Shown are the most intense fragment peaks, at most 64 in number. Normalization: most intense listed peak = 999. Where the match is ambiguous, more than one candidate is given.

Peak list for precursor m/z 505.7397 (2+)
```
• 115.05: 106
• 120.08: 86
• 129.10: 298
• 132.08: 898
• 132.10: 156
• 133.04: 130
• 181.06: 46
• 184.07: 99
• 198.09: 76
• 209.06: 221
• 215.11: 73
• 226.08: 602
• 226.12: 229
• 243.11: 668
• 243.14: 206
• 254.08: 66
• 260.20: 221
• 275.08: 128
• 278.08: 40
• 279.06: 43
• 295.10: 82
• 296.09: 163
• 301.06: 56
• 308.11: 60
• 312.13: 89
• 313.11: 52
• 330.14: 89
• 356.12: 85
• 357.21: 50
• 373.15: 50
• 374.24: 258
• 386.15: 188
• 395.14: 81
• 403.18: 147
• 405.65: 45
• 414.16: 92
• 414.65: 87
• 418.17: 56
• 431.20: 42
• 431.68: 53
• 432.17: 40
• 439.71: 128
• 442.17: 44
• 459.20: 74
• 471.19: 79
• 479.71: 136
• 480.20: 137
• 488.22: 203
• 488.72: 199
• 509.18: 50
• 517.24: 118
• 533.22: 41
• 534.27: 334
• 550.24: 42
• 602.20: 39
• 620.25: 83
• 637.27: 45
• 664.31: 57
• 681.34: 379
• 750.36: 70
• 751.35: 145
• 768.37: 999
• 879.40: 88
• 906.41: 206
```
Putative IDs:
- NQSFC(cam)NKI (prob. 0.99)
Elemental formula: C42H67N13O14S | Calculated monoisotopic mass: 1009.4651 Da | Share of listed intensity explained: 57% | Bond coverage: 6 of 7 | From protein: Acrosomal protein SP-10 (ACRV1, P26436) | Measured neutral mass: 1009.465 Da
Assignments:
132.10: y1+
260.20: y2+
374.24: y3+
534.27: y4+
681.34: y5+
768.37: y6+
243.11: b2+
330.14: b3+
357.21: y3-NH3+
517.24: y4-NH3+
664.31: y5-NH3+
750.36: y6-H2O+
751.35: y6-NH3+
879.40: y7-NH3+
439.71: y7-H2O++
226.08: b2-NH3+
312.13: b3-H2O+
313.11: b3-NH3+
459.20: b4-H2O+
431.68: b7-NH3++
215.11: a2+
243.14: int NK
275.08: int C(cam)N
308.11: int FC(cam)
395.14: int SFC(cam)
403.18: int C(cam)NK
509.18: int SFC(cam)N
550.24: int FC(cam)NK
120.08: Imm-F
133.04: Imm-C(cam)

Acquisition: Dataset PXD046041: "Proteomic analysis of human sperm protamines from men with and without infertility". Species of origin: Homo sapiens. The study assesses protamine isoforms and post-translational modifications in human sperm to find how they differ in infertile men with reduced sperm motility or low sperm count. Sperm from fertile normozoospermic men, infertile asthenozoospermic men and infertile oligoasthenoteratozoospermic men were analysed by top-down and bottom-up LC-MS. These bottom-up runs digest gel-isolated protamine bands with trypsin, chymotrypsin or elastase. The protease used was trypsin. The spectra were recorded on Orbitrap Fusion Lumos.